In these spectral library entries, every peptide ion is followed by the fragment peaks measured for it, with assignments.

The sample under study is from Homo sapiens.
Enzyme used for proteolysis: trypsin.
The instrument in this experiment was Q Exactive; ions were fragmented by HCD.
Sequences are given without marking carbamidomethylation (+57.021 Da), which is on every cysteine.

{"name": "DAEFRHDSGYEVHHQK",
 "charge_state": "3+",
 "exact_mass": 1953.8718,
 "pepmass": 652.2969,
 "mz_array": [136.08, 147.11, 159.08, 187.07, 240.13, 257.16, 258.14, 266.12, 275.12, 275.17, 316.11, 412.23, 436.19, 479.70, 508.21, 542.76, 549.29, 556.26, 575.75, 589.74, 613.95, 619.28, 646.29, 646.62, 648.36, 654.27, 685.30, 703.80, 756.34, 772.33, 777.40, 820.39, 840.86, 871.37, 884.91, 997.48, 1015.42, 1084.52, 1307.53, 1406.60],
 "intensity_array": [0.294, 0.218, 1.000, 0.673, 0.128, 0.374, 0.518, 0.352, 0.237, 0.363, 0.239, 0.914, 0.269, 0.209, 0.264, 0.169, 0.621, 0.140, 0.297, 0.142, 0.212, 0.217, 0.265, 0.356, 0.409, 0.489, 0.142, 0.168, 0.208, 0.253, 0.440, 0.212, 0.158, 0.335, 0.219, 0.200, 0.177, 0.213, 0.213, 0.273],
 "annotation": ["imm. Y", "y1", "a2", "b2", "", "y2-H2O", "y2-NH3", "HQ internal", "HH internal", "y2", "b3", "y3", "b7(2+)", "b8(2+)", "b9(2+)", "y9(2+)", "y4", "FRHD internal", "", "b10(2+)", "y15(3+)", "b5", "prec-H2O(3+)", "prec-NH3(3+)", "y5", "b11(2+)", "", "b12(2+)", "b6", "b13(2+)", "y6", "y13(2+)", "b14(2+)", "b7", "y14(2+)", "y8", "b9", "y9", "b11", "b12"]}
Conf.: secure